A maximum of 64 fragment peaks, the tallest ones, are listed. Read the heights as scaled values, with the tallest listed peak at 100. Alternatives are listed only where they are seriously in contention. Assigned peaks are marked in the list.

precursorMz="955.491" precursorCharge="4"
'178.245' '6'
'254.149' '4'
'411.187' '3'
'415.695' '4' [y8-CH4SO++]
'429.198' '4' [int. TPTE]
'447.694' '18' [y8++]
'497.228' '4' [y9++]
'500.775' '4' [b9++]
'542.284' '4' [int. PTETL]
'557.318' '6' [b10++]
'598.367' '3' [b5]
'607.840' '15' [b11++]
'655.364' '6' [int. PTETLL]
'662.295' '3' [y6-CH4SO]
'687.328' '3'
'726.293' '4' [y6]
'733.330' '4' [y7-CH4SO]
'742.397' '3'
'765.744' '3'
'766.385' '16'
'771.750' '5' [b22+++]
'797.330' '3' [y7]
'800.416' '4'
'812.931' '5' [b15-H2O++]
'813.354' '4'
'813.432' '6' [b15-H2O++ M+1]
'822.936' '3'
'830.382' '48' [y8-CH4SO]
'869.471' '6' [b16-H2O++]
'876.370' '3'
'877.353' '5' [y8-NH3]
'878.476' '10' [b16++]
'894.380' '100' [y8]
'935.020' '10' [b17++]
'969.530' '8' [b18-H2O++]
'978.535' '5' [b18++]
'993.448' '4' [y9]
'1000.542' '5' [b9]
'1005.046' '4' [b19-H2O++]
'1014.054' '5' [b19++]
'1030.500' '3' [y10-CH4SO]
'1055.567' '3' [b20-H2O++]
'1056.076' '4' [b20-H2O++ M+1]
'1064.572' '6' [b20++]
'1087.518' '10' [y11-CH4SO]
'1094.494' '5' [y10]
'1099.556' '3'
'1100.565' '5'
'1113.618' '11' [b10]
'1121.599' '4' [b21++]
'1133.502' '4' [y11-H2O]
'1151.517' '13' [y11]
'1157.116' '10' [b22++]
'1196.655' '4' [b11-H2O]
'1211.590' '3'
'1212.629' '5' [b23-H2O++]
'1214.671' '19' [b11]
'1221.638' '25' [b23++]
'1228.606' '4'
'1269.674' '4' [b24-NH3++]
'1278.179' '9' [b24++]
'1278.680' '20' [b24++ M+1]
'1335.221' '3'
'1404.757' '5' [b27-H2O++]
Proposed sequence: KKQNVATTELTPTETLLSATNAELIGTVPANNM[+15.9949]M[+15.9949]GK
Probability correct: 0.99
Alternatives: none
Mods: oxidation on M33 and oxidation on M34; Formula: C161H276N44O58S2; Calculated monoisotopic mass: 3817.9442 Da; Explained intensity: 87%; Order not shown by the fragments: K1-V5, A6-E9, P12-L16, N31-K36

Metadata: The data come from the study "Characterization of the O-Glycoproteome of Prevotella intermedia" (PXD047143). Sample source (organism): Prevotella intermedia ATCC 25611 = DSM 20706. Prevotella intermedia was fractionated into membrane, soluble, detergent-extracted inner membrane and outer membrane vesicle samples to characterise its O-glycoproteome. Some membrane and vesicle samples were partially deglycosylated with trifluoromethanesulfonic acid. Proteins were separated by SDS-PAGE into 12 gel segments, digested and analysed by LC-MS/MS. Recorded for this sample: strain: ATCC 25611. The enzyme used for digestion was trypsin. The experiment used Orbitrap Fusion Lumos as its mass spectrometer.